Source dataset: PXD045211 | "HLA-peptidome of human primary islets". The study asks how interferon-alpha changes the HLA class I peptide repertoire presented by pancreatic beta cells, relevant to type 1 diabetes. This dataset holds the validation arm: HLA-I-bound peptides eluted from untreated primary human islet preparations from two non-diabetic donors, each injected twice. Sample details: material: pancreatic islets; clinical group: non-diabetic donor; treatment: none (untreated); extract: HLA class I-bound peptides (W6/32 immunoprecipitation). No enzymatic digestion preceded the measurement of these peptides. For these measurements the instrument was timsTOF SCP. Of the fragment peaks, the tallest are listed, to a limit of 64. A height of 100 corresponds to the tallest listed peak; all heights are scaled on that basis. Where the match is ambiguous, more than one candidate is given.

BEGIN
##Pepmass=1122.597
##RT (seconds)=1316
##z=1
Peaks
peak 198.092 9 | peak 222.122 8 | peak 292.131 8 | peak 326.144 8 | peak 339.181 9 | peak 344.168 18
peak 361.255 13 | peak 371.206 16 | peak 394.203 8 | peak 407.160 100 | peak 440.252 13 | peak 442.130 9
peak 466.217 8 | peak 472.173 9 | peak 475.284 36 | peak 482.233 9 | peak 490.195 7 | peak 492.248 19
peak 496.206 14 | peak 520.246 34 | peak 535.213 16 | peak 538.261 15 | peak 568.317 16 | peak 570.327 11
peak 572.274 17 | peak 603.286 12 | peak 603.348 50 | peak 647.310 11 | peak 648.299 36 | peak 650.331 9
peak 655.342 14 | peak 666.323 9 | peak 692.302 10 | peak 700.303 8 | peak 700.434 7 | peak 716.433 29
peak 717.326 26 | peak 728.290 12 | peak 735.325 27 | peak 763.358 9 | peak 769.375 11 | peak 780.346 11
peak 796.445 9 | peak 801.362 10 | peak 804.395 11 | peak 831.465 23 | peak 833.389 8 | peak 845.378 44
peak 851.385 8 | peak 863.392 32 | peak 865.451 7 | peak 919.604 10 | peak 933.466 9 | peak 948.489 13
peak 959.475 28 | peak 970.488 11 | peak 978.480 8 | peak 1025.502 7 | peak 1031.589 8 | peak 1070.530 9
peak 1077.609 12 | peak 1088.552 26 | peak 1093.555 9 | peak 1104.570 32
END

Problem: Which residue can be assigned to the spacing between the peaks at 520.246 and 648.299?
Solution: The spacing of 128.053 matches glutamine (Q), whose residue mass is 128.059.

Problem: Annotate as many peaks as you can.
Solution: 361.255 = y3 +TIK | 475.284 = y4 +N | 603.348 = y5 +Q | 716.433 = y6 +I | 831.465 = y7 +D | 292.131 = b2 +YQ | 407.160 = b3 +D | 520.246 = b4 +I | 648.299 = b5 +Q | 863.392 = b7 +NT | 845.378 = b7-H2O | 959.475 = b8-NH3 | 492.248 = a4 | 1104.570 = precursor-H2O

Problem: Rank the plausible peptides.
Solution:
- YQDIQNTIK (0.99)

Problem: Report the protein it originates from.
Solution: DNA-directed RNA polymerase II subunit RPB1 (POLR2A, P24928), residues 699 to 707.

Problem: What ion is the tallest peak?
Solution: Assignment for m/z 407.160: b3, i.e. the first 3 residues (YQD), charge 1+.

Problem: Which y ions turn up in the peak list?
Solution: y3, y4, y5, y6 and y7.